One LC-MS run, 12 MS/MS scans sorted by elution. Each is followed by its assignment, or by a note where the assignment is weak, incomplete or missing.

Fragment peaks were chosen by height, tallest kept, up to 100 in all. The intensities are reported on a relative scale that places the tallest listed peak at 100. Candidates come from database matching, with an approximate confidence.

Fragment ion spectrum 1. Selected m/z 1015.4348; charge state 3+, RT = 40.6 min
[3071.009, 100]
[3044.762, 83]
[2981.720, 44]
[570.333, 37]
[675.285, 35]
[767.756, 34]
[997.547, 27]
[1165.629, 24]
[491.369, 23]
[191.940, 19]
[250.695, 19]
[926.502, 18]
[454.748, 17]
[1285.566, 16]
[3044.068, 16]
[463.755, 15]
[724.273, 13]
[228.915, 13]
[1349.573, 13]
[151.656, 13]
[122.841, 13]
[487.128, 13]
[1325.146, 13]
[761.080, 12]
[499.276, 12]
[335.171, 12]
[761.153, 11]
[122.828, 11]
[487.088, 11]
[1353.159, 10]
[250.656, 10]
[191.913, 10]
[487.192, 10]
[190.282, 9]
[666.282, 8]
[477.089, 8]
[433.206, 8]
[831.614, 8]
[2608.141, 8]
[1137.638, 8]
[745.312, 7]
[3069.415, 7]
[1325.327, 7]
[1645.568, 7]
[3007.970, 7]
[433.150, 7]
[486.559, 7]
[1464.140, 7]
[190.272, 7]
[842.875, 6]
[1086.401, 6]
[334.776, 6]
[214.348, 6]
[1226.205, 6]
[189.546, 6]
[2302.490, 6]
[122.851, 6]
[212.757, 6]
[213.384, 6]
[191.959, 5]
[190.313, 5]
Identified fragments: 433.206 (y3), 724.273 (y12^2), 570.333 (b3), 926.502 (b7), 463.755 (b7^2), 997.547 (b8), 499.276 (b8^2), 1165.629 (b10), 745.312 (y6-98), 1349.573 (y12-98), 675.285 (y12-98^2), 454.748 (b7-18^2), 1137.638 (a10), 433.150 (int(PAPS[+79.9663]))
Ranking:
- [+304.2071]-GHAPSTAAPAPS[+79.9663]PAPM[+15.9949]SSSVQS[+79.9663]DEER - 45%
- [+304.2071]-GHAPSTAAPAPS[+79.9663]PAPM[+15.9949]SS[+79.9663]SVQSDEER - 15%
- [+304.2071]-GHAPSTAAPAPS[+79.9663]PAPM[+15.9949]S[+79.9663]SSVQSDEER - 15%
- [+304.2071]-GHAPSTAAPAPS[+79.9663]PAPM[+15.9949]SSS[+79.9663]VQSDEER - 15%
Source protein: Transmembrane protein 163 (Tmem163, Q8C996)
Precursor neutral mass: 3043.283 Da

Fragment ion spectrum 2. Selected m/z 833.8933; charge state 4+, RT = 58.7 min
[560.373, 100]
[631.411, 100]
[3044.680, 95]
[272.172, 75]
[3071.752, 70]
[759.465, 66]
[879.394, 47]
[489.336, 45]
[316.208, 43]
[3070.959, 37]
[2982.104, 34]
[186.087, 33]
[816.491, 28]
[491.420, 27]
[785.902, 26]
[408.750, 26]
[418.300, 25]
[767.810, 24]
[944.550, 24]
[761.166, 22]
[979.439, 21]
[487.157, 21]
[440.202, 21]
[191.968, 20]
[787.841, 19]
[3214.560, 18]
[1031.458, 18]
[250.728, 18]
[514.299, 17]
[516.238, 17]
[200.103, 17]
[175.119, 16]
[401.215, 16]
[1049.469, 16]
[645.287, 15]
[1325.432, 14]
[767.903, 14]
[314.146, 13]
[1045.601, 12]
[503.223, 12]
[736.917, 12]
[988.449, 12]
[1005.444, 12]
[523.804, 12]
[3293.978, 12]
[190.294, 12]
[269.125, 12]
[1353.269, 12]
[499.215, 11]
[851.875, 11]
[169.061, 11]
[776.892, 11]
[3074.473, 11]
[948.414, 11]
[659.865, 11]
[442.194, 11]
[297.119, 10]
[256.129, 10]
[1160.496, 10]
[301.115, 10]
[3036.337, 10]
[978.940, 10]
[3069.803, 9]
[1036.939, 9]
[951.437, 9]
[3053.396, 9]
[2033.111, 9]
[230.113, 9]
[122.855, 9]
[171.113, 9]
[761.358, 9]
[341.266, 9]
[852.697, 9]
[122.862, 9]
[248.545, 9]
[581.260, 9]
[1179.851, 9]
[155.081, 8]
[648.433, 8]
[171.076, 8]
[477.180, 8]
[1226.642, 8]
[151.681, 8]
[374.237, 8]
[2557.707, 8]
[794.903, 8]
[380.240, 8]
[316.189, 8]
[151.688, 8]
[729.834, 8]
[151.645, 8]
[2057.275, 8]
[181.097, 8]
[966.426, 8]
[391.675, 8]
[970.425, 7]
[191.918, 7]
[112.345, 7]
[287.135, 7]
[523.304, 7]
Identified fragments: 175.119 (y1), 272.172 (y2), 401.215 (y3), 516.238 (y4), 645.287 (y5), 391.675 (y6^2), 879.394 (y7), 440.202 (y7^2), 1036.939 (y19^2), 418.300 (b1), 489.336 (b2), 560.373 (b3), 631.411 (b4), 759.465 (b5), 816.491 (b6), 944.550 (b7), 1045.601 (b8), 499.215 (y4-17), 948.414 (y8-98), 1049.469 (y9-98), 186.087 (int(GGA)), 256.129 (int(GPT)), 269.125 (int(GQT-18)), 287.135 (int(GQT)), 301.115 (int(QDG)), 314.146 (int(QGQ)), 442.194 (int(PTQD))
Ranking:
- [+304.2071]-LAAAQGQTSQGPTQDGGALETS[+79.9663]PHEDEPR - 65%
- [+304.2071]-LAAAQGQTSQGPTQDGGALET[+79.9663]SPHEDEPR - 35%
Source protein: Elongation factor-like GTPase 1 (Efl1, Q8C0D5)
Precursor neutral mass: 3331.544 Da

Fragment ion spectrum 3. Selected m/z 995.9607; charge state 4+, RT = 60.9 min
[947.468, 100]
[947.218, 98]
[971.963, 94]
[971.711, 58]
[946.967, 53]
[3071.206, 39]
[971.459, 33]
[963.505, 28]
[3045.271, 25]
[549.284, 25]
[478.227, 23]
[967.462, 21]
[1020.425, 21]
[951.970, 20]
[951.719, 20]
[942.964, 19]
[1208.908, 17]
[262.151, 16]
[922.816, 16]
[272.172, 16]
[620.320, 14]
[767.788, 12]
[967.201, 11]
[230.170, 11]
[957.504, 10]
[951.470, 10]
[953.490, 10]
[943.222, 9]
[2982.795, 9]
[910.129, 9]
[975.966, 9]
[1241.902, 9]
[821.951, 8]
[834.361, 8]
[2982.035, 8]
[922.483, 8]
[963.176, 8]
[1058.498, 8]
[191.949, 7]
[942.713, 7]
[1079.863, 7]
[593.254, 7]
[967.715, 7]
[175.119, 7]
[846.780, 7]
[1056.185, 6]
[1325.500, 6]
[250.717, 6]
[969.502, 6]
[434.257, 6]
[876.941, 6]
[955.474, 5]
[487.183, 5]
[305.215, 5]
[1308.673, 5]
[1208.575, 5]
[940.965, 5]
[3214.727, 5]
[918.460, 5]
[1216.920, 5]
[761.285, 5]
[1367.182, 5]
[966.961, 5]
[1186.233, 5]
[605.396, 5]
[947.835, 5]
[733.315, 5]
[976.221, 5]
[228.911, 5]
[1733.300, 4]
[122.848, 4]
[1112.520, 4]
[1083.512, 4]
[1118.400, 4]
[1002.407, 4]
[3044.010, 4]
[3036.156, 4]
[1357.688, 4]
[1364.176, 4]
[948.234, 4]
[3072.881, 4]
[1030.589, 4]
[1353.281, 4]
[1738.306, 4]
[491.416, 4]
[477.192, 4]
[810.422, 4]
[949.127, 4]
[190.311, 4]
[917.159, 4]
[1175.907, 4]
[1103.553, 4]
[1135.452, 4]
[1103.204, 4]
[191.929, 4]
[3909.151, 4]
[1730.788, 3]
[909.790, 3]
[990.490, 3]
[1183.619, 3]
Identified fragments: 175.119 (y1), 262.151 (y2), 478.227 (y4), 593.254 (y5), 1118.400 (y10), 434.257 (b1), 549.284 (b2), 620.320 (b3), 1058.498 (b7), 810.422 (b9^2), 918.460 (b11^2), 733.315 (y7-98), 834.361 (y8-98), 1020.425 (y10-98), 1135.452 (y11-98), 940.965 (y15-98^2), 971.459 (prec-98^4), 305.215 (intact tag), 971.711 (prec-98^4 iso1), 971.963 (prec-98^4 iso2)
Ranking:
- [+304.2071]-EDAPPEDK[+304.2071]ESES[+79.9663]EAK[+304.2071]LDGETAS[+79.9663]DSESR - 80%
- [+304.2071]-EDAPPEDK[+304.2071]ES[+79.9663]ESEAK[+304.2071]LDGETAS[+79.9663]DSESR - 5%
- [+304.2071]-EDAPPEDK[+304.2071]ESES[+79.9663]EAK[+304.2071]LDGET[+79.9663]ASDSESR - 5%
Source protein: Phosphatidate cytidylyltransferase 2 (Cds2, Q99L43)
Precursor neutral mass: 3979.814 Da

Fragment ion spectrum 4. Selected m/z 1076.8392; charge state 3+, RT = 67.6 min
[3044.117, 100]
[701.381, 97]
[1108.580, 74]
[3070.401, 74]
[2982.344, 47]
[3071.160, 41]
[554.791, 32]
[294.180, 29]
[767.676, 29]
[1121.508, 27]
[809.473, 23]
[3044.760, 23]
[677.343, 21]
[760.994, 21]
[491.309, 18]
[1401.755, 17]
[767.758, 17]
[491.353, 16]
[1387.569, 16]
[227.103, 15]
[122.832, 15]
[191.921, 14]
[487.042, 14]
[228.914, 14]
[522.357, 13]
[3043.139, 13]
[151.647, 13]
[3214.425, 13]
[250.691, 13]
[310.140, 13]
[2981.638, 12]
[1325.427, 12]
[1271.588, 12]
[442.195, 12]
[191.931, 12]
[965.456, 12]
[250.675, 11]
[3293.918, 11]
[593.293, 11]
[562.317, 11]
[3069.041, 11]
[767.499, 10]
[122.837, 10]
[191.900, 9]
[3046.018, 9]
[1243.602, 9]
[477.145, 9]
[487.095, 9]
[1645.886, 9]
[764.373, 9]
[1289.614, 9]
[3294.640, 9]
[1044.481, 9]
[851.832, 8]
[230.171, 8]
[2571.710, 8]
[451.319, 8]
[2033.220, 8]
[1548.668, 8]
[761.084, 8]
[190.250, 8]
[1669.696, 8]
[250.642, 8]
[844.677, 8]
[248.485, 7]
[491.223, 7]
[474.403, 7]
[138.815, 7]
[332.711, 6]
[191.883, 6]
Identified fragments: 451.319 (y1), 522.357 (y2), 809.473 (y5), 1108.580 (y8), 554.791 (y8^2), 1401.755 (y11), 701.381 (y11^2), 562.317 (b2), 294.180 (int(PPV)), 442.195 (int(PETN)), 593.293 (int(PPVPSD))
Ranking:
- [+304.2071]-QENSSNSS[+79.9663]PAPETNPPVPSDGTEAK[+304.2071] - 30%
- [+304.2071]-QENS[+79.9663]SNSSPAPETNPPVPSDGTEAK[+304.2071] - 20%
- [+304.2071]-QENSS[+79.9663]NSSPAPETNPPVPSDGTEAK[+304.2071] - 15%
- [+304.2071]-QENSSNS[+79.9663]SPAPETNPPVPSDGTEAK[+304.2071] - 15%
Precursor neutral mass: 3227.496 Da

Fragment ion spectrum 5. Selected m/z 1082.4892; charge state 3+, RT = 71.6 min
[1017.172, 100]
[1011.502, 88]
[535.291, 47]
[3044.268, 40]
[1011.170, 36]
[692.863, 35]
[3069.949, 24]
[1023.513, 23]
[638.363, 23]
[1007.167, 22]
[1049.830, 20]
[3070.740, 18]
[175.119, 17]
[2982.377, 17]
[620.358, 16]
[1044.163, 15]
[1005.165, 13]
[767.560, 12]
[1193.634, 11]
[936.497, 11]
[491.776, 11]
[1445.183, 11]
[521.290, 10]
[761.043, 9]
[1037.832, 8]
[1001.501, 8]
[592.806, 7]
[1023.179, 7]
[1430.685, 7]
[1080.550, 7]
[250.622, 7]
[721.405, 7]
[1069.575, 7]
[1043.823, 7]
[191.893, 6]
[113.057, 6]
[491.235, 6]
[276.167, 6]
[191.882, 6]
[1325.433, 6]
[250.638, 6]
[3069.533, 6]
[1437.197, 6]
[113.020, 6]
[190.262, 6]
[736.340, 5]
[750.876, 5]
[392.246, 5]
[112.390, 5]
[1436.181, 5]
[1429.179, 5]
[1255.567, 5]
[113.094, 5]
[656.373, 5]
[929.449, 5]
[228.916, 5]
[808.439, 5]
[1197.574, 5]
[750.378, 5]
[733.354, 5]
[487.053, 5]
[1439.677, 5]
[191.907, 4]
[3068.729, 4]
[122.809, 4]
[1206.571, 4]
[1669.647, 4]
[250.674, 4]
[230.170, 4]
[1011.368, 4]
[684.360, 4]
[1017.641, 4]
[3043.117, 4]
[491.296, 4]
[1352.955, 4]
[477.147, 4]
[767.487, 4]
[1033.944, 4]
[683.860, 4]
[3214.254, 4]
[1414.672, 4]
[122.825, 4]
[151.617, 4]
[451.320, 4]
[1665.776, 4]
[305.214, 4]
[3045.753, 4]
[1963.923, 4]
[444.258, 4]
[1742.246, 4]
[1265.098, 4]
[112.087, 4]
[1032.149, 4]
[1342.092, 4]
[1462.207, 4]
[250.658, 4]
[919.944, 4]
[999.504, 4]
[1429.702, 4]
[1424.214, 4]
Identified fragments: 175.119 (y1), 276.167 (y2), 736.340 (y6), 392.246 (b1), 521.290 (b2), 620.358 (b3), 721.405 (b4), 808.439 (b5), 936.497 (b6), 1080.550 (b8), 1193.634 (b9), 1255.567 (b21^2), 444.258 (y4-98), 638.363 (y6-98), 491.776 (y9-98^2), 1069.575 (y10-98), 535.291 (y10-98^2), 592.806 (y11-98^2), 692.863 (y13-98^2), 750.378 (y14-98^2), 1665.776 (b14-98), 1206.571 (b21-98^2), 1049.830 (prec-98^3), 112.087 (Imm-R-17), 305.214 (intact tag), 750.876 (y14-98^2 iso1)
Ranking:
- [+304.2071]-SEVTSQSGLSNSS[+79.9663]DSLDSSTRPPS[+79.9663]VTR - 35%
- [+304.2071]-SEVTSQSGLS[+79.9663]NSSDSLDSSTRPPS[+79.9663]VTR - 30%
- [+304.2071]-SEVTSQSGLSNS[+79.9663]SDSLDSSTRPPS[+79.9663]VTR - 25%
Source protein: Disks large-associated protein 4 (Dlgap4, B1AZP2)
Precursor neutral mass: 3244.446 Da

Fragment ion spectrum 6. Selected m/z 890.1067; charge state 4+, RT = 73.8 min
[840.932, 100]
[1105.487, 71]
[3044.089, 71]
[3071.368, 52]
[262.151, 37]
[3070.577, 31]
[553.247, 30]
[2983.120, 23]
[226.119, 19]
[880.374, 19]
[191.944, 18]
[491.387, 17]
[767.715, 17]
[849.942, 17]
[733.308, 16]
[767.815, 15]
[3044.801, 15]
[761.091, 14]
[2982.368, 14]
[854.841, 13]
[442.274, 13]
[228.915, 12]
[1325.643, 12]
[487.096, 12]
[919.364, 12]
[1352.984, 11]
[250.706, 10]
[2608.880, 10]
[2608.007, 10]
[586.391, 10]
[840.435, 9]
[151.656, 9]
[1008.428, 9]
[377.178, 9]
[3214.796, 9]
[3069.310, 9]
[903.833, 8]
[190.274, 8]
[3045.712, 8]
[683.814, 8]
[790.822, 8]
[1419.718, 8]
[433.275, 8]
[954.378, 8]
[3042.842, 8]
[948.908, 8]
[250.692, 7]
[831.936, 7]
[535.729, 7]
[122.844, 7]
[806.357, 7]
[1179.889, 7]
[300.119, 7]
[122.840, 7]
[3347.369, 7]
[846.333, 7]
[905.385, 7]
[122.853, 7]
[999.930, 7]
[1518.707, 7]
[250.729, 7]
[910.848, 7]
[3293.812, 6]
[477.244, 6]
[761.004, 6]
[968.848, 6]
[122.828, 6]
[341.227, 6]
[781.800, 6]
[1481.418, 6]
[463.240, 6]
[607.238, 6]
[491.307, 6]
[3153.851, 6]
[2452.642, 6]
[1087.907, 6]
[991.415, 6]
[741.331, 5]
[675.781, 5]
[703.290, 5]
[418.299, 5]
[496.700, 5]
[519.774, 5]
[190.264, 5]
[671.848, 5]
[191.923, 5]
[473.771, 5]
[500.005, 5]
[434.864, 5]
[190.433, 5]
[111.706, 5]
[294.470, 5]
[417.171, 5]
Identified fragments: 733.308 (y6), 880.374 (y7), 1008.428 (y8), 1105.487 (y9), 553.247 (y9^2), 442.274 (b1), 781.800 (b10^2), 903.833 (b12^2), 991.415 (y8-17), 463.240 (b6-98^2), 675.781 (b9-98^2), 854.841 (b12-98^2), 919.364 (b13-98^2)
Ranking:
- [+304.2071]-HLGS[+79.9663]EDDET[+79.9663]NDEESSTEIPQFSSC[+57.0215]SHR - 90%
Theoretical neutral mass: 3556.3936 Da
Mass error: +1.2 ppm
Bonds covered: 7 of 26
Source protein: Microtubule-associated serine/threonine-protein kinase 3 (Mast3, Q3U214)
Precursor neutral mass: 3556.398 Da

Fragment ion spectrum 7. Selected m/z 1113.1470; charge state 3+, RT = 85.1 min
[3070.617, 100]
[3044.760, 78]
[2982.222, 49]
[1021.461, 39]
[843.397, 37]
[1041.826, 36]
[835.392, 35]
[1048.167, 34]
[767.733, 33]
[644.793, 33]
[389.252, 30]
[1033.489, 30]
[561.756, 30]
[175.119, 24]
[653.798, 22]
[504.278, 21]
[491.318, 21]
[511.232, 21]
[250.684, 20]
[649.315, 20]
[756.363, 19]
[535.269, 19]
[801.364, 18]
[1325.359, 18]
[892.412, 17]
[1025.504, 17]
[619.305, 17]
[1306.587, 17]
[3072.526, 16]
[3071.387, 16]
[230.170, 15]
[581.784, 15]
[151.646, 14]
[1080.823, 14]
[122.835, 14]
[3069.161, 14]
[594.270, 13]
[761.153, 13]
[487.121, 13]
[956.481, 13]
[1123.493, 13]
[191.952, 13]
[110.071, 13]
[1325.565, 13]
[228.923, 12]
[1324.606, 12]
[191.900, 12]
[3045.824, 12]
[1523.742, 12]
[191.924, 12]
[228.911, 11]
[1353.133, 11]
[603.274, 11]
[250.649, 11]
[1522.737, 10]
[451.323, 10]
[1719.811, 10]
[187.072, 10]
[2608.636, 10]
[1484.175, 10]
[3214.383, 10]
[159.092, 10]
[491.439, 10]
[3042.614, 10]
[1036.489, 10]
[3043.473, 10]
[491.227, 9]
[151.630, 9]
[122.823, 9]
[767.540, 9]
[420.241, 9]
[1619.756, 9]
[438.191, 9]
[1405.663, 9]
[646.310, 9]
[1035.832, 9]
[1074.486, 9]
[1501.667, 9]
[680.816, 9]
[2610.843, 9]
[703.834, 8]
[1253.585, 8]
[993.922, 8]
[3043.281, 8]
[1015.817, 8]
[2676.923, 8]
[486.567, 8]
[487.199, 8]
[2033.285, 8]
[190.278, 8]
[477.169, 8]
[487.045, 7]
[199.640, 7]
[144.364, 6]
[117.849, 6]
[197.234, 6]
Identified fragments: 175.119 (y1), 389.252 (y3), 504.278 (y4), 619.305 (y5), 756.363 (y6), 843.397 (y7), 956.481 (y8), 420.241 (b1), 535.269 (b2), 649.315 (b3), 835.392 (b4), 892.412 (b5), 1021.461 (b6), 1324.606 (b9), 1522.737 (b11), 1025.504 (y9-98), 581.784 (y10-98^2), 646.310 (y11-98^2), 1306.587 (b9-18), 1405.663 (b10-18), 110.071 (Imm-H), 159.092 (Imm-W), 1523.742 (b11 iso1)
Ranking:
- [+304.2071]-DDNWGETTTVVTGTS[+79.9663]EHS[+79.9663]ISHDDLTR - 65%
- [+304.2071]-DDNWGETTTVVTGT[+79.9663]SEHS[+79.9663]ISHDDLTR - 15%
- [+304.2071]-DDNWGETTTVVT[+79.9663]GTSEHS[+79.9663]ISHDDLTR - 10%
- [+304.2071]-DDNWGETT[+79.9663]TVVTGTSEHS[+79.9663]ISHDDLTR - 5%
Source protein: Vang-like protein 2 (Vangl2, Q91ZD4)
Precursor neutral mass: 3336.419 Da

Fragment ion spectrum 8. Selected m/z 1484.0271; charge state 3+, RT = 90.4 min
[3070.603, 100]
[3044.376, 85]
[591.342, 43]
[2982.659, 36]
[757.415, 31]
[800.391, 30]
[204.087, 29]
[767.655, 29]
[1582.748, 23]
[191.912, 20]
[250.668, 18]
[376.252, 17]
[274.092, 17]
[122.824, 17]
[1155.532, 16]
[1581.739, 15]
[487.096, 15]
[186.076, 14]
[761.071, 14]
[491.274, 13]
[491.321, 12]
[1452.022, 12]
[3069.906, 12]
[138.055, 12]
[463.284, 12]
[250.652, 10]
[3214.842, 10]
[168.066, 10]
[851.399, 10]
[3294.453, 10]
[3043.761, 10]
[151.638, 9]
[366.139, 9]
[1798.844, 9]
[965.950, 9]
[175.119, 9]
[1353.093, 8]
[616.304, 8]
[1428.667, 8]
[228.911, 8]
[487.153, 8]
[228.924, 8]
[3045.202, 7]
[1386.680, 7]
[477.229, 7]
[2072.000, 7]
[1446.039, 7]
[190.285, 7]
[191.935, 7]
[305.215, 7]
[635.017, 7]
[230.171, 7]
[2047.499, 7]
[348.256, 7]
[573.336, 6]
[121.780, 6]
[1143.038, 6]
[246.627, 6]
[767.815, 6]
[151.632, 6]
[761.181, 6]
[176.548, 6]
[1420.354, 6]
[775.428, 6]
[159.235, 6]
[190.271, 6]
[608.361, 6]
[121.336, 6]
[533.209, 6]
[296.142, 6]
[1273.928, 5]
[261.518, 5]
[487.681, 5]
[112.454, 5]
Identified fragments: 175.119 (y1), 616.304 (y5), 800.391 (y7), 1155.532 (y10), 1581.739 (y14), 965.950 (y17^2), 376.252 (b1), 463.284 (b2), 591.342 (b3), 573.336 (b3-18), 757.415 (b5-98), 348.256 (a1), 305.215 (intact tag), 1582.748 (y14 iso1)
Ranking:
- [+304.2071]-ASQPS[+79.9663]PPAQEAGYSTLAQSYTPDHPSELPEEPSSPQER - 35%
- [+304.2071]-ASQPSPPAQEAGY[+79.9663]STLAQSYTPDHPSELPEEPSSPQER - 15%
- [+304.2071]-ASQPSPPAQEAGYSTLAQSYT[+79.9663]PDHPSELPEEPSSPQER - 10%
- [+304.2071]-ASQPSPPAQEAGYSTLAQSY[+79.9663]TPDHPSELPEEPSSPQER - 10%
Precursor neutral mass: 4449.059 Da

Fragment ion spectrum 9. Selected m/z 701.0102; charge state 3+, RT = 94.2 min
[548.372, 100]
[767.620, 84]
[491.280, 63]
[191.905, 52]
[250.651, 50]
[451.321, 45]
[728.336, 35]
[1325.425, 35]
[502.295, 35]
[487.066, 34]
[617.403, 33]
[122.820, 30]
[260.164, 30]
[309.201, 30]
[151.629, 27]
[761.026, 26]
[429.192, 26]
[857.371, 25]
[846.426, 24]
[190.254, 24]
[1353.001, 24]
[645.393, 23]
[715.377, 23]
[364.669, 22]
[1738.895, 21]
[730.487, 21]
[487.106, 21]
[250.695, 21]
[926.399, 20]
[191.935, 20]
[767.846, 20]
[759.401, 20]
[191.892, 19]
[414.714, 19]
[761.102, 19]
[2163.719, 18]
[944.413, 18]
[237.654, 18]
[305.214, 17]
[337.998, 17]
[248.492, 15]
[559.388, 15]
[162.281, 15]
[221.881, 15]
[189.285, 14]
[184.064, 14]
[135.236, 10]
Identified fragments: 451.321 (y1), 548.372 (y2), 715.377 (y3), 728.336 (b4), 857.371 (b5), 944.413 (b6), 617.403 (y3-98), 309.201 (y3-98^2), 730.487 (y4-98), 502.295 (b3-98), 759.401 (b5-98), 846.426 (b6-98), 926.399 (b6-18), 305.214 (intact tag)
Ranking:
- [+304.2071]-GS[+79.9663]AQESLDTIS[+79.9663]PK[+304.2071] - 99%
Theoretical neutral mass: 2100.0038 Da
Mass error: +2.4 ppm
Bonds covered: 6 of 12
Source protein: Microtubule-associated protein 2 (Map2, P20357)
Precursor neutral mass: 2100.009 Da

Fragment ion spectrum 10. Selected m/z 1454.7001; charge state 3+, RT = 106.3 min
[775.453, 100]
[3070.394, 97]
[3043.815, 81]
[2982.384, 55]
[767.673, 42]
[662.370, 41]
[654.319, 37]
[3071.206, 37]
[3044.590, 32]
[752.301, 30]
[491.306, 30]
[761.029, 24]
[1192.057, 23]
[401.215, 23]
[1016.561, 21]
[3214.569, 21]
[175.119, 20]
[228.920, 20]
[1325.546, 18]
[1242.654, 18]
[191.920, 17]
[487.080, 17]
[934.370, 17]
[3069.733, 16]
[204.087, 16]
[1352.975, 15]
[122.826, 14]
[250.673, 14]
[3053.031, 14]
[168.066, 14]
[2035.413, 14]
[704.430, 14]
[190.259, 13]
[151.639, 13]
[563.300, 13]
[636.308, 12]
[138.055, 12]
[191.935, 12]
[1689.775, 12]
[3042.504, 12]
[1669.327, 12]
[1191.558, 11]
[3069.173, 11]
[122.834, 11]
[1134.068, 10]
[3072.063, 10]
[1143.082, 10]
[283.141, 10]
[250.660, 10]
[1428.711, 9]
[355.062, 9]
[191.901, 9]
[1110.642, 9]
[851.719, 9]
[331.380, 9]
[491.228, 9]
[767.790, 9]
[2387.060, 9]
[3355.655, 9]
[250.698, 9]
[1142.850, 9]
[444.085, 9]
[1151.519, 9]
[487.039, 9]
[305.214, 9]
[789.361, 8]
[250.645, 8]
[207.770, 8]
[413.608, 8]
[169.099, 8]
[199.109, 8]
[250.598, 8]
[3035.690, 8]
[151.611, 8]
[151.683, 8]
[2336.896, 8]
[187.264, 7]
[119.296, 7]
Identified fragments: 175.119 (y1), 401.215 (y3), 752.301 (y6), 1151.519 (y10), 1689.775 (y15), 1191.558 (y22^2), 563.300 (b2), 662.370 (b3), 775.453 (b4), 1016.561 (b7), 1242.654 (b9), 654.319 (y6-98), 934.370 (y8-17), 283.141 (int(PGQ)), 305.214 (intact tag), 1192.057 (y22^2 iso1)
Ranking:
- [+304.2071]-EEVIPGSPEPC[+57.0215]PGQQAPGPEPSQPAQELTVQAPSS[+79.9663]PER - 75%
- [+304.2071]-EEVIPGSPEPC[+57.0215]PGQQAPGPEPSQPAQELTVQAPS[+79.9663]SPER - 15%
Source protein: Coiled-coil domain-containing protein 86 (Ccdc86, Q9JJ89)
Precursor neutral mass: 4361.078 Da

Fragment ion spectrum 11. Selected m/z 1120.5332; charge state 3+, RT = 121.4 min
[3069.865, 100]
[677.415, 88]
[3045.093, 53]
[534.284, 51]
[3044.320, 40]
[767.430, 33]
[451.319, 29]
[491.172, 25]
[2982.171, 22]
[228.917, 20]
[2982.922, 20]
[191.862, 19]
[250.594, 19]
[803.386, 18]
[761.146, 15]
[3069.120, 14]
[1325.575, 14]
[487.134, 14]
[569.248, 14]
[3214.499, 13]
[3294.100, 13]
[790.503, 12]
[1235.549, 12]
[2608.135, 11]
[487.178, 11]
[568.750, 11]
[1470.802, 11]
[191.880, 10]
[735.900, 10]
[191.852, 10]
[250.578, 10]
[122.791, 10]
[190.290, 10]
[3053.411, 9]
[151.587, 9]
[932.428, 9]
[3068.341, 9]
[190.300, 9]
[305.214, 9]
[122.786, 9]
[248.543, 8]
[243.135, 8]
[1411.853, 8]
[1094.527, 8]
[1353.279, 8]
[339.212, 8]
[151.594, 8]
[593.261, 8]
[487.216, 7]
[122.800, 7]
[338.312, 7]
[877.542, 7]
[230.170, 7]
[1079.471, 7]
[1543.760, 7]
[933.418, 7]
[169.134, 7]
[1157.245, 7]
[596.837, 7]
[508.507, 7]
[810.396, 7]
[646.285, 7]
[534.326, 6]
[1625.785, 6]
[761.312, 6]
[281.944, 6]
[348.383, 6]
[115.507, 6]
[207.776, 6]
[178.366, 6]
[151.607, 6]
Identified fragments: 451.319 (y1), 677.415 (y3), 339.212 (y3^2), 790.503 (y4), 534.284 (b3), 803.386 (b6), 932.428 (b7), 1079.471 (b8), 1235.549 (b10), 305.214 (intact tag)
Ranking:
- [+304.2071]-GGDPGDEM[+15.9949]GVLEVESPVS[+79.9663]PDDSLPEK[+304.2071] - 45%
- [+304.2071]-GGDPGDEM[+15.9949]GVLEVES[+79.9663]PVSPDDSLPEK[+304.2071] - 40%
Source protein: TBC1 domain family member 4 (Tbc1d4, Q8BYJ6)
Precursor neutral mass: 3358.578 Da

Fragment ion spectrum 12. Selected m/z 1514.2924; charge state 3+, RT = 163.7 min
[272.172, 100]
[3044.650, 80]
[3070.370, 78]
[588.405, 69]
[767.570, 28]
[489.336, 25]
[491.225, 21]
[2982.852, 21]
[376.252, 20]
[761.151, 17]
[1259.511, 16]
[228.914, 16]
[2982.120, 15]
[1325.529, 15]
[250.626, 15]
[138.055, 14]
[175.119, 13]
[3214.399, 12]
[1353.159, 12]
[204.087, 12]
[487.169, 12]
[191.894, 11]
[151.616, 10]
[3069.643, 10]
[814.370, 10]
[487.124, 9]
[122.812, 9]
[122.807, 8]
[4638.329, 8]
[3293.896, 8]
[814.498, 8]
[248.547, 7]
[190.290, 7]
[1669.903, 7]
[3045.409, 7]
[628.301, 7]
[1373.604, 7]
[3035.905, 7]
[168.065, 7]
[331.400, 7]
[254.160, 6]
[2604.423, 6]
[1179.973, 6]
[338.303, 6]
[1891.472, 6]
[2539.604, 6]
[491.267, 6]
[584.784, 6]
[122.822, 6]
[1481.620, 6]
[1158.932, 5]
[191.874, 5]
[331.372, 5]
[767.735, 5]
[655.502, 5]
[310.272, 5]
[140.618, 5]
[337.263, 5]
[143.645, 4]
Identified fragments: 175.119 (y1), 272.172 (y2), 628.301 (y6), 814.370 (y8), 1259.511 (y13), 376.252 (b1), 489.336 (b2), 588.405 (b3), 814.498 (b5), 254.160 (y2-18), 1481.620 (prec-98^3)
Ranking:
- [+304.2071]-ALVPEMEDEDEEDDS[+79.9663]EDAINEFDFLGSGEDGEGSPDPR - 60%
Precursor neutral mass: 4539.855 Da

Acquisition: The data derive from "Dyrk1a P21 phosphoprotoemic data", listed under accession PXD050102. Species of origin: Mus musculus. Sample conditions: material: whole brain; time: postnatal day 21; extract: phosphopeptide immunoaffinity enrichment. The peptides come from proteins digested with trypsin. The mass spectrometer used was Orbitrap Fusion, with HCD as the fragmentation method.